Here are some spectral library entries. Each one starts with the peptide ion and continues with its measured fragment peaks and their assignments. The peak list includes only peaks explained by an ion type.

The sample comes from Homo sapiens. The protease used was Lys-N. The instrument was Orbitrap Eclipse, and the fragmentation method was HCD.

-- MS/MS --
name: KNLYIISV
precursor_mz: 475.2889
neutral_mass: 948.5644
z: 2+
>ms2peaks
136.076 64 immonium Y
205.118 100 y2
339.202 15 b3-NH3
356.229 21 b3
519.292 29 b4
604.380 21 a5
632.376 84 b5
Est. probability: 99%

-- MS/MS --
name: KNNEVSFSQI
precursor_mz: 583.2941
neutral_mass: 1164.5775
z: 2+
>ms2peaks
120.080 3 immonium F
216.097 6 SQ internal
226.082 5 NE-H2O internal
243.133 28 y2-NH3
244.093 11 NE internal
567.286 43 b5-H2O
680.369 45 y6
791.398 4 y7-H2O
809.410 22 y7
819.396 4 b7
905.456 4 y8-H2O
906.435 9 b8
923.454 100 y8
1034.493 10 b9
Est. probability: 95%

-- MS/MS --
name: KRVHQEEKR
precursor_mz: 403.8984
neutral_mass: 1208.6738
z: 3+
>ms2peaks
175.120 55 y1
261.168 66 b4++
303.215 55 y2
336.181 59 y5-H2O++
398.223 100 parent-NH3+++
521.334 77 b4
561.302 97 y4
Est. probability: 99%